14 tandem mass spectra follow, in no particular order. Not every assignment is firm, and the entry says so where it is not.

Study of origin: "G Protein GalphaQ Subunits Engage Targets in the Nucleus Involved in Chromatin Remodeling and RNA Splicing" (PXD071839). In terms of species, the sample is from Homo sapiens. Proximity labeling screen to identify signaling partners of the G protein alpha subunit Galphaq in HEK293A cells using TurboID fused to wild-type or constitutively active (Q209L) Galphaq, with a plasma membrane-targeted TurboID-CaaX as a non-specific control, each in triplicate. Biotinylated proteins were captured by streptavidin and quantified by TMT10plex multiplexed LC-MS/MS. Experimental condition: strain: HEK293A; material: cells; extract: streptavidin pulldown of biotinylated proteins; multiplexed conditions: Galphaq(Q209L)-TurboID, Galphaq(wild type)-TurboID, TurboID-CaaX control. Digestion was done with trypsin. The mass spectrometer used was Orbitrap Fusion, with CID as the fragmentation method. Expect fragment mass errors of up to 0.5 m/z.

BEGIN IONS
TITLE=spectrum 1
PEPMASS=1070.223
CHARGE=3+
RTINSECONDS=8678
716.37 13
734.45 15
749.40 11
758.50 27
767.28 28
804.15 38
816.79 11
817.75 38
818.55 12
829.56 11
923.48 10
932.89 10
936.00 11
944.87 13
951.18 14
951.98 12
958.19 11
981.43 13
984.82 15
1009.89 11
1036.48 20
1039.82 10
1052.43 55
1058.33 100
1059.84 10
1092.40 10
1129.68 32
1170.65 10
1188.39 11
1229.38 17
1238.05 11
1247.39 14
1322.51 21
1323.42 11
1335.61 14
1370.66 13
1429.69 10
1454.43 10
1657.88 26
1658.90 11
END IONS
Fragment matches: none made
What it could be: unknown

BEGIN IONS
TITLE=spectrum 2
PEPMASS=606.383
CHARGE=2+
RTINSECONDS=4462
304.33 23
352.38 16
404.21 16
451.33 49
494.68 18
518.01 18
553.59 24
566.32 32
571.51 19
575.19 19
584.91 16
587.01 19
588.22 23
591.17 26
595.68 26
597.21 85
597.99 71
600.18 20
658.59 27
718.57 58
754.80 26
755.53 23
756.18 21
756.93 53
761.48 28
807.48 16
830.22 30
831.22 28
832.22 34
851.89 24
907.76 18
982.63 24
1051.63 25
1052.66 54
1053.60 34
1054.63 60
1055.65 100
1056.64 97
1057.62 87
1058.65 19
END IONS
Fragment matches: none made
What it could be: not identified

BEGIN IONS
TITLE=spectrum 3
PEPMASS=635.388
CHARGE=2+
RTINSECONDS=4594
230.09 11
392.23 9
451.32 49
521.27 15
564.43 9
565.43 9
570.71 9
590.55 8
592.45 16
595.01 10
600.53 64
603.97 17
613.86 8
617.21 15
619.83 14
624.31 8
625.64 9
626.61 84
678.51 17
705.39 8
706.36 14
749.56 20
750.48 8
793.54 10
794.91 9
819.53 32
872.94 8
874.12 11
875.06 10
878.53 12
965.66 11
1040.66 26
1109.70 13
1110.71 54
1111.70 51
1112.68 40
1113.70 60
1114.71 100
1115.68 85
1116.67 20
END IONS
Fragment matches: b1 = 392.23, y1 = 451.32, b2 = 521.27, y2 = 564.43, b3 = 592.45, parent-H2O²⁺ = 626.61, y4 = 678.51, b5 = 706.36, y5 = 749.56, y5+i = 750.48, b6 = 819.53, y6 = 878.53
What it could be:
1. (tmtpro)-SEAGGLK(tmtpro): 80%

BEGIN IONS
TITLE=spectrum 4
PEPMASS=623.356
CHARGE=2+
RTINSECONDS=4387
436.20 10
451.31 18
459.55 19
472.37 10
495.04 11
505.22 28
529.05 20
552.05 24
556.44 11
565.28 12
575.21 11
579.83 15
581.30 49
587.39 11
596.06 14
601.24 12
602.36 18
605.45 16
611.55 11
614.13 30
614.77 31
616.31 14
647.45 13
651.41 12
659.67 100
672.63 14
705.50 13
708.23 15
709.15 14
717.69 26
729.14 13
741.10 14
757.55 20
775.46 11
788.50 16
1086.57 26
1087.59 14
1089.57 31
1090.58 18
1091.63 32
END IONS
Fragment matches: none made
What it could be: not identified

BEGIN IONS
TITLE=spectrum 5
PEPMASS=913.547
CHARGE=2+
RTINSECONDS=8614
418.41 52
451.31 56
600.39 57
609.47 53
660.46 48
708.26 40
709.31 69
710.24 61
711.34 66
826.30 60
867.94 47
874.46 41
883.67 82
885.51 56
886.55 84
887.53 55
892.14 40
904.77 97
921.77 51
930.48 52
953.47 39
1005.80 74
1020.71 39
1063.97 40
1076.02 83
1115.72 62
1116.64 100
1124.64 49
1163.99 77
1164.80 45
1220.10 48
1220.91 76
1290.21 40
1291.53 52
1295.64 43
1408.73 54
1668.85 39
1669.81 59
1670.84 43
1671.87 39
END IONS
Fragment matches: b1 = 418.41, y1 = 451.31, y3 = 711.34, y4 = 826.30, b5 = 885.51, parent-H2O²⁺ = 904.77, b7 = 1115.72, y8 = 1295.64, y9 = 1408.73
What it could be:
1. (tmtpro)-IIQLLDDYPK(tmtpro): 55%

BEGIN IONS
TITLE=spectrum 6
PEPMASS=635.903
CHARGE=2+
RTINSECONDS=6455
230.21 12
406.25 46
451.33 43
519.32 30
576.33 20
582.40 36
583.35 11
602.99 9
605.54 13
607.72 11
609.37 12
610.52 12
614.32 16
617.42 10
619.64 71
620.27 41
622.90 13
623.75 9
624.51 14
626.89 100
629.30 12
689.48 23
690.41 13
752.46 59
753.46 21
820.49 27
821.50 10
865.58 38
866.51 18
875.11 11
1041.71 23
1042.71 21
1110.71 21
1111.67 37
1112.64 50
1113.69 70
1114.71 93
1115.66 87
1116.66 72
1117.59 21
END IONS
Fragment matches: none made
What it could be: unknown

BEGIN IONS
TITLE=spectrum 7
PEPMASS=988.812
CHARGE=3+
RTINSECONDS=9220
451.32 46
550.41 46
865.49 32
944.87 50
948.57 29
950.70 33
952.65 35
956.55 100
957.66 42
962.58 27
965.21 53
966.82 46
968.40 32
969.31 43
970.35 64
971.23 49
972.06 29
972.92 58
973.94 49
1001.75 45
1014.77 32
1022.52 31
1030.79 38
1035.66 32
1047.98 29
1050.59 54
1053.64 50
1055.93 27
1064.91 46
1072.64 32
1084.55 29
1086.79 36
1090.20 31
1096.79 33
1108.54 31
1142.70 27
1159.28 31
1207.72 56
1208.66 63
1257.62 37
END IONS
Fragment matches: none made
What it could be: no confident match

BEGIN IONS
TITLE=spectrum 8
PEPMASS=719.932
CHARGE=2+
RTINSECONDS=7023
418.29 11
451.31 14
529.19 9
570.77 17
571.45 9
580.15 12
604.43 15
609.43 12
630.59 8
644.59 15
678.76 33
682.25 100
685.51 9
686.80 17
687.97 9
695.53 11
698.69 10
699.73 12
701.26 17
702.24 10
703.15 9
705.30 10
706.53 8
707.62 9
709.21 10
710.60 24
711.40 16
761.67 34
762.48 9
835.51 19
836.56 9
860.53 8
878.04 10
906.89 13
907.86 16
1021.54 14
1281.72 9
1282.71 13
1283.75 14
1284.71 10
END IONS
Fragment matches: b1 = 418.29, y1 = 451.31, b2 = 604.43, y3 = 609.43, y5 = 835.51, y5+i = 836.56, y6 = 1021.54
What it could be:
1. (tmtpro)-LWPEASK(tmtpro): 60%

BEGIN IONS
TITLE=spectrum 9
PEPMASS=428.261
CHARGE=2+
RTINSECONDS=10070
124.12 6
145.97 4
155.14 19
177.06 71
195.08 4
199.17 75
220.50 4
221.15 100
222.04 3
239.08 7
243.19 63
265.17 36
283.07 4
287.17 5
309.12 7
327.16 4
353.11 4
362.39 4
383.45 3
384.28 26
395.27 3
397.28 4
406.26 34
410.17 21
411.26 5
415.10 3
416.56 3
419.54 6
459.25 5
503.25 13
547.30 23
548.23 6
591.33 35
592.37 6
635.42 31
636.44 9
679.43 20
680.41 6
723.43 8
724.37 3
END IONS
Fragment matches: none made
What it could be: none found

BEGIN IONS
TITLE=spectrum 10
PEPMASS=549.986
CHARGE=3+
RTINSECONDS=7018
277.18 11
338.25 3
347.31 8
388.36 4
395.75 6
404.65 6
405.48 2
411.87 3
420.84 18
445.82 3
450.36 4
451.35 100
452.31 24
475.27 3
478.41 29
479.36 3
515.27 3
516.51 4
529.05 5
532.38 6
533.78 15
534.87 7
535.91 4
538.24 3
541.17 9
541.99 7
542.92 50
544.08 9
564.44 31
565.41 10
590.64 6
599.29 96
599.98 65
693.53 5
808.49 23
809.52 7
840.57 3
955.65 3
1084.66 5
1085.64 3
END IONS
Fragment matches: y3²⁺ = 347.31, b5-H2O²⁺ = 395.75, y4-H2O²⁺ = 411.87, y4²⁺ = 420.84, y1 = 451.35, y1+i = 452.31, b6²⁺ = 478.41, b7-H2O²⁺ = 533.78, b7²⁺ = 542.92, y2 = 564.44, y2+i = 565.41, b8²⁺ = 599.29, y3 = 693.53, b5 = 808.49, b5+i = 809.52, y4 = 840.57, b6 = 955.65, b7 = 1084.66, b7+i = 1085.64
What it could be:
1. (tmtpro)-ESSTVFELK(tmtpro): 80%

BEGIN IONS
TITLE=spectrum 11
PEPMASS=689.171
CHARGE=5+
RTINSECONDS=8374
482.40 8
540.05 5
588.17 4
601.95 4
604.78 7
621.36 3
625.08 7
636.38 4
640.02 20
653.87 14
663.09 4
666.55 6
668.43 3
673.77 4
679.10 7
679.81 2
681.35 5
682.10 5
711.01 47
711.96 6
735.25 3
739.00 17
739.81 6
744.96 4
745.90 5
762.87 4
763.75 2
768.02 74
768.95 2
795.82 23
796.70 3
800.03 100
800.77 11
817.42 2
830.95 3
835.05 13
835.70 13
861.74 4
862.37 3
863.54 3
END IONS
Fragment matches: none made
What it could be: no reliable match

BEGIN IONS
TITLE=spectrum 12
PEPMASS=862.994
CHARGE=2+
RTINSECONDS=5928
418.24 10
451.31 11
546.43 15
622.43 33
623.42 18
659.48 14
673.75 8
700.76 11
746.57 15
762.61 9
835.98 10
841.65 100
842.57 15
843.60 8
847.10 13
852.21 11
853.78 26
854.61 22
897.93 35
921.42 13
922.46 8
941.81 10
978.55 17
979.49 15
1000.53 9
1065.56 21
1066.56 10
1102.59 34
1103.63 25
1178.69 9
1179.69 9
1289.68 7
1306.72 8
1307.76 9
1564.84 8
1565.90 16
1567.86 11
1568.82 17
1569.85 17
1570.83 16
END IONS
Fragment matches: b1 = 418.24, y1 = 451.31, b2 = 546.43, y3 = 622.43, b3 = 659.48, b4 = 746.57, parent-H2O²⁺ = 853.78, y6 = 921.42, y6+i = 922.46, y7 = 978.55, y8 = 1065.56, y8+i = 1066.56, b8 = 1102.59, b8+i = 1103.63, y9 = 1178.69, y10-NH3 = 1289.68, y10 = 1306.72, y10+i = 1307.76
What it could be:
1. (tmtpro)-LQLSGPSDGNK(tmtpro) with an M+1 precursor: 90%
Bonds covered: 7 of 10

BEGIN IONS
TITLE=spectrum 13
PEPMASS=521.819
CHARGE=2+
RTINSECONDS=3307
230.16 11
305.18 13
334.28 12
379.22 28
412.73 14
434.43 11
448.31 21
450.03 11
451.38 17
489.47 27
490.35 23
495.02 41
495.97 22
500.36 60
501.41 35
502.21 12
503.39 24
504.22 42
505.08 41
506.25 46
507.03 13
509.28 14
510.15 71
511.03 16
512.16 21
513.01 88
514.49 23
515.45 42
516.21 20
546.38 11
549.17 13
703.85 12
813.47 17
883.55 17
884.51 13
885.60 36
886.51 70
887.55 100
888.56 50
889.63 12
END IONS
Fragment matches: none made
What it could be: no peptide assigned

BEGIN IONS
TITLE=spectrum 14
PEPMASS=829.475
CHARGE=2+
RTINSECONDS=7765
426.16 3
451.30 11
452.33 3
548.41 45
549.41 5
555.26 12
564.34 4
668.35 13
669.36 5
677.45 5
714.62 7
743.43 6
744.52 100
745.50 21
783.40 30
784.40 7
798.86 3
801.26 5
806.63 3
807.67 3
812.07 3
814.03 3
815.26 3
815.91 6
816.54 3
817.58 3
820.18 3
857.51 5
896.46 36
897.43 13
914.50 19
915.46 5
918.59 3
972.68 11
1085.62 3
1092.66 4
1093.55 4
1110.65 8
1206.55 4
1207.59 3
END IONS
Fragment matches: none made
What it could be: none found